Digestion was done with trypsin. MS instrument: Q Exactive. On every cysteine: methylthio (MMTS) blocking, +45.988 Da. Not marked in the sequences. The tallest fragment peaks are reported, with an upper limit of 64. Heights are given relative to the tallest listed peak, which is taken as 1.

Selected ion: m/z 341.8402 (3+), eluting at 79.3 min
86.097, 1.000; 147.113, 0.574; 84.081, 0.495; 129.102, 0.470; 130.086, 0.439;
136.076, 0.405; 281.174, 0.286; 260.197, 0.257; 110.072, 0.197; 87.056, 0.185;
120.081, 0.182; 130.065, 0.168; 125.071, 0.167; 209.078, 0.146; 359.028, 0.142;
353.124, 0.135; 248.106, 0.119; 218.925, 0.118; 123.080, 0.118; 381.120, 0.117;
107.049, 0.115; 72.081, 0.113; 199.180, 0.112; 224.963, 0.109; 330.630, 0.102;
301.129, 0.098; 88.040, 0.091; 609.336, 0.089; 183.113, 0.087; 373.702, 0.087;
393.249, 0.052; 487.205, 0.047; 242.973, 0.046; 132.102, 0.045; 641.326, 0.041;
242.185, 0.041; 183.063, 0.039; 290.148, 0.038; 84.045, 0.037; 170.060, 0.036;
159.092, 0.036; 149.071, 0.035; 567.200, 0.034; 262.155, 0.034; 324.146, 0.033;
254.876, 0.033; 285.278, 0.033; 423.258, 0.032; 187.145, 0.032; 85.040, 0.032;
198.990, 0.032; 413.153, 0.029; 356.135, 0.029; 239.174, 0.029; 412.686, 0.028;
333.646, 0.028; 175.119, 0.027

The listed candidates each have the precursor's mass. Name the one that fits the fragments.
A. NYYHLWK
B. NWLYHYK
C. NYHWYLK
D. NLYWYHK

(C)
Matched b and y ions: 2 for A, 2 for B, 6 for C and 1 for D.

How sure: 0.99
Assigned peaks: y1 = 147.113, y2 = 260.197, y3 = 423.258, y4 = 609.336, y5^2 = 373.702, b4^2 = 301.129, y1-H2O = 129.102, y1-NH3 = 130.086, y2-H2O = 242.185, a1 = 87.056, HW internal = 324.146, YHW internal = 487.205, imm. K-NH3 = 84.081, imm. L/I = 86.097, imm. H = 110.072, imm. Y = 136.076, imm. W = 159.092